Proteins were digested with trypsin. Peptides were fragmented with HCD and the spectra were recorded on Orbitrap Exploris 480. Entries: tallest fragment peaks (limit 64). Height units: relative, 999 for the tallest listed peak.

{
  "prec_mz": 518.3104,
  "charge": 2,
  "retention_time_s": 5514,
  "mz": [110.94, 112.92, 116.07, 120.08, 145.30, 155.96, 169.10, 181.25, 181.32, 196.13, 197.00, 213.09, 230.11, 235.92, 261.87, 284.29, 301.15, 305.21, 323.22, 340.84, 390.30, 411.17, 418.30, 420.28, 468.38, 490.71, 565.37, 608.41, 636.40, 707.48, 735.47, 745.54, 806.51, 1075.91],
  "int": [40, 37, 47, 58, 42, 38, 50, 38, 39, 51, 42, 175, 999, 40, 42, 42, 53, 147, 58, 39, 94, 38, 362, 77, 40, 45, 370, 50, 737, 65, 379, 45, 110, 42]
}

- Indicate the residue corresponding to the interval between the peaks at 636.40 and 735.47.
  The gap is 99.07, which matches valine (V), residue mass 99.07.

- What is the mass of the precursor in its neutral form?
  The expression (m/z − 1.00728) × 2 evaluates to 1034.606 Da.

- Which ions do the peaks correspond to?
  {"230.11": "y2 +PN", "301.15": "y3 +A", "418.30": "b1 +(tmtpro)-L", "565.37": "b2 +F", "636.40": "b3 +A", "735.47": "b4 +V", "806.51": "b5 +A", "213.09": "y2-17", "390.30": "a1", "608.41": "a3", "707.48": "a4", "169.10": "internal-AP", "120.08": "F immonium", "305.21": "whole tag"}

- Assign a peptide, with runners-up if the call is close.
  * (tmtpro)-LFAVAPN, probable

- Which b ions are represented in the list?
  b1, b2, b3, b4 and b5.

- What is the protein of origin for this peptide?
  Collagen alpha-2(VI) chain (COL6A2, P12110), residues 187 to 193.

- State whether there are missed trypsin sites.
  The peptide contains none.